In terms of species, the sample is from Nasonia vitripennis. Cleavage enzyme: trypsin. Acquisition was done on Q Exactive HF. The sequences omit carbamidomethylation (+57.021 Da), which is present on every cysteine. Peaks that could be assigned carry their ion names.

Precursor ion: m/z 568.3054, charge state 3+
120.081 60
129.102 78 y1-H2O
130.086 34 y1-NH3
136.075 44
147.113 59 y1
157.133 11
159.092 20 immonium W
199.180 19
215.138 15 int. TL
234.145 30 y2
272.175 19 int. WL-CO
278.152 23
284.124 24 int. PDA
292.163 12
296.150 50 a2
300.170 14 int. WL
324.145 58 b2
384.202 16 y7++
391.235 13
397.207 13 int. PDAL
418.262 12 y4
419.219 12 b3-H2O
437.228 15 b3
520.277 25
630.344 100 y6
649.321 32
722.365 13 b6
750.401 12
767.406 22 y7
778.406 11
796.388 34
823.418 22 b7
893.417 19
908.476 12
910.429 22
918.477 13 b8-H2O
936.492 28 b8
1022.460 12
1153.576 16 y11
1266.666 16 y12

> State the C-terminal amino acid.
Residue: lysine (K).

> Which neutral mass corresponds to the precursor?
M = (m/z − 1.00728) × 3 = 1701.894 Da.

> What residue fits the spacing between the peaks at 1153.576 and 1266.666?
The distance between the peaks is 113.090, which fits the residue mass of leucine or isoleucine (L/I), 113.084.

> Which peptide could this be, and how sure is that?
{"HWLLGDTLHPDALSK": "90%"}
Likely interfering peptide: YKLATSENFEELMK/3 at m/z 568.28, with y2 278.152, b2 292.163, y3 391.235, y4 520.277, y5 649.321, y6 796.388, y7 910.429